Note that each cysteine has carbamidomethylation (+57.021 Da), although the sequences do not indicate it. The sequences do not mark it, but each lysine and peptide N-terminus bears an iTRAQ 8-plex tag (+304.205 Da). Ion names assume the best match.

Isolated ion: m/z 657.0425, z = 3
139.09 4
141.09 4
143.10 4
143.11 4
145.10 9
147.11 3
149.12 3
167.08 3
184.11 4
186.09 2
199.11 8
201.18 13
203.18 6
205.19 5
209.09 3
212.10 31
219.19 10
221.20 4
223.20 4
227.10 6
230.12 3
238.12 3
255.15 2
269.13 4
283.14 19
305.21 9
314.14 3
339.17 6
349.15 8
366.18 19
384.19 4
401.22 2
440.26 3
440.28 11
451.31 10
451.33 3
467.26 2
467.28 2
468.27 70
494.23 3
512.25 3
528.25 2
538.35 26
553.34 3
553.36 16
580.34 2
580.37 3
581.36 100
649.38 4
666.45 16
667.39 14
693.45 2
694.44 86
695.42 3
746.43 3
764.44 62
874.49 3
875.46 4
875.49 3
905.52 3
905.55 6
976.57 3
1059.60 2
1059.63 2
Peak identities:
mz,ion
451.31,y1 +K
538.35,y2 +S
667.39,y3 +E
764.44,y4 +P
468.27,b1 +Y
581.36,b2 +L
694.44,b3 +I
905.55,b5 +PN
976.57,b6 +A
649.38,y3-H2O
746.43,y4-H2O
874.49,y5-H2O
875.46,y5-NH3
1059.63,b7-H2O
440.28,a1
553.36,a2
666.45,a3
184.11,internal PN-CO
186.09,internal NA
199.11,internal PE-CO
209.09,internal PE-H2O
212.10,internal PN
227.10,internal PE
283.14,internal PNA
384.19,internal PNAT
305.21,cleaved tag
Candidate: YLIPNATQPESK
Assignment confidence: 99%
Monoisotopic mass: 1968.1142 Da
Explained intensity: 76%
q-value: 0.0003
Source protein: 14-3-3 domain-containing protein (YWHAB, A0ABI7YDN1)
Position in protein: 136-147
Measured neutral mass: 1968.106 Da
Stretches of unproven order: P4-N5, T7-Q8

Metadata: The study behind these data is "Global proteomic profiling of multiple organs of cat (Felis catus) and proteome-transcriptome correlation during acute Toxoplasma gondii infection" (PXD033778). Sample origin: Felis catus. Sample details: time: 7 days post-infection. Digested with trypsin. Instrument | TripleTOF 5600.